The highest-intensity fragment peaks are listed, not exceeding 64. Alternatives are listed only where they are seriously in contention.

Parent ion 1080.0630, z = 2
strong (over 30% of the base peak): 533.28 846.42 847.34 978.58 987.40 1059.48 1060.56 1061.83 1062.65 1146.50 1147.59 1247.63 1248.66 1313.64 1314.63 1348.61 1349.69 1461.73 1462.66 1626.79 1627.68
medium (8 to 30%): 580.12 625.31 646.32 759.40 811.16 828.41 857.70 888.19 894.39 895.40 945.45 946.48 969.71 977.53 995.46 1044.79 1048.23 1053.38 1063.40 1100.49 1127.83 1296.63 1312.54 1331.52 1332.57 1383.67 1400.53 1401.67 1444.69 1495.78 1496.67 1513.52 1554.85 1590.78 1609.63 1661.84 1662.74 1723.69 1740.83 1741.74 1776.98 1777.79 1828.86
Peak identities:
m/z 846.42: y_8
m/z 987.40: y_19^2
m/z 1313.64: b_13
m/z 1146.50: y_11
m/z 1059.48: y_10
m/z 1461.73: y_14
m/z 1247.63: y_12
m/z 1147.59: y_11 M+1
m/z 1248.66: y_12 M+1
m/z 1060.56: y_10 M+1
m/z 847.34: y_8 M+1
m/z 1626.79: b_16
m/z 1348.61: y_13
m/z 1462.66: y_14 M+1
m/z 533.28: y_5
m/z 1627.68: b_16 M+1
m/z 1496.67: b_15-NH3
m/z 759.40: y_7
m/z 995.46: b_10-H2O
m/z 1383.67: b_14-NH3
m/z 1495.78: b_15-H2O
m/z 945.45: y_9
m/z 1661.84: y_16
m/z 646.32: y_6
m/z 1444.69: y_14-NH3
m/z 1740.83: b_17
m/z 1296.63: b_13-NH3
m/z 895.40: b_9-NH3
m/z 1400.53: b_14
m/z 1662.74: y_16 M+1
m/z 1741.74: b_17 M+1
m/z 1100.49: b_11
m/z 894.39: b_9-H2O
m/z 1777.79: y_17 M+1
m/z 1590.78: y_15
m/z 1776.98: y_17
m/z 828.41: y_8-H2O
Top candidate: VSPVDAELTTSNVSLLNSQGK
ID confidence: 99%
Mods: none; Molecular formula: C91H155N25O35; Calculated mass: 2158.1117 Da; Precursor error: -0.1 ppm; Explained intensity: 63%; Cleavages seen: 15 of 20; Neutral mass: 2158.111 Da; Order not fixed by the main ion series: V1-S2, P3-V4, S18-K21

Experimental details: Enzyme used for proteolysis: trypsin. Setup: LTQ Orbitrap Velos, CID. Fragment masses are of low resolution, good to about 0.5 m/z.